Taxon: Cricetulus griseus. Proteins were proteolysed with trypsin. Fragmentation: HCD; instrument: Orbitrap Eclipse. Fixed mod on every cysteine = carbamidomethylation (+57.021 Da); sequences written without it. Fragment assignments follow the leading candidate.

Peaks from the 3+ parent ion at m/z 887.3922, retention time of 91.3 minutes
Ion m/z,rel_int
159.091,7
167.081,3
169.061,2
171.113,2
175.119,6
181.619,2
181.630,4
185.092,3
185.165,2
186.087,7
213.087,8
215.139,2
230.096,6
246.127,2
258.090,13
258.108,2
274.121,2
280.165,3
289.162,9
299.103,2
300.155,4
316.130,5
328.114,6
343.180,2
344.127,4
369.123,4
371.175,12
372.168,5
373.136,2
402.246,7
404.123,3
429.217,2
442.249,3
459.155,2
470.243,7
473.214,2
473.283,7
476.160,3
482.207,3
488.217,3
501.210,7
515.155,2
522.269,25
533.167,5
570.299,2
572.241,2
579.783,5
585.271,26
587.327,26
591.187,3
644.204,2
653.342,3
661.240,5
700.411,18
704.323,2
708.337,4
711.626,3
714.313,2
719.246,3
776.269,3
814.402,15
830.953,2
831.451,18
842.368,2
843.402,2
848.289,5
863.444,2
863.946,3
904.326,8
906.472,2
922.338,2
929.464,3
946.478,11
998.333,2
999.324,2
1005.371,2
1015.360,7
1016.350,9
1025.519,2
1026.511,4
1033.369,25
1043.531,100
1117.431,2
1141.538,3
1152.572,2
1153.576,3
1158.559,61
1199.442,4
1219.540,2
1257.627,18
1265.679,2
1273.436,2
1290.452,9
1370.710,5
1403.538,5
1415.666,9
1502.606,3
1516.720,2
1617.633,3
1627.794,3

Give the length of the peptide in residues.
22 residues long.

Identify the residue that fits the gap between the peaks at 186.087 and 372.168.
The distance between the peaks is 186.081, which fits the residue mass of tryptophan (W), 186.079.

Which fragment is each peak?
y_1 +R at 175.119, y_2 +N at 289.162, y_3 +I at 402.246, y_4 +A at 473.283, y_5 +N at 587.327, y_6 +I at 700.411, y_7 +M at 831.451, y_8 +D at 946.478, y_9 +P at 1043.531, y_9²⁺ at 522.269, y_10 +D at 1158.559, y_10²⁺ at 579.783, y_11 +V at 1257.627, y_12 +L at 1370.710, y_14 +PC at 1627.794, y_14²⁺ at 814.402, b_2 +GQ at 186.087, b_3 +W at 372.168, b_4 +E at 501.210, b_5 +C at 661.240, b_6 +D at 776.269, b_7 +Q at 904.326, b_8 +E at 1033.369, b_10 +PC at 1290.452, b_11 +L at 1403.538, b_12 +V at 1502.606, b_13 +D at 1617.633, y_5-NH3 at 570.299, y_9-H2O at 1025.519, y_9-NH3 at 1026.511, y_10-NH3 at 1141.538, b_2-NH3 at 169.061, b_8-H2O at 1015.360, b_8-NH3 at 1016.350, b_10-NH3 at 1273.436, a_4 at 473.214, a_8 at 1005.371, int. DP-CO at 185.092, int. DP at 213.087, int. PC-CO at 230.096, int. CL-CO at 246.127, int. PC at 258.090, int. QE at 258.108, int. CL at 274.121, int. WE at 316.130, int. DPD at 328.114, int. PDM at 344.127, int. PCL at 371.175, int. DQE at 373.136, int. CDQ at 404.123, int. DPDM at 459.155, int. PCLV at 470.243, int. WEC at 476.160, int. CLVD at 488.217, int. ECDQ at 533.167, int. PCLVD at 585.271, int. WECD at 591.187, imm(W) at 159.091

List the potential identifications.
* GQWECDQEPCLVDPDMINAINR 0.99
Probable second peptide in the scan: AVEIYASVAQLTPVDSEALENEANK, 3+, precursor 887.78. Ions: b_2 at 171.113, b_3 at 300.155, y_6 at 704.323, y_11 at 1219.540, y_13 at 1415.666, y_14 at 1516.720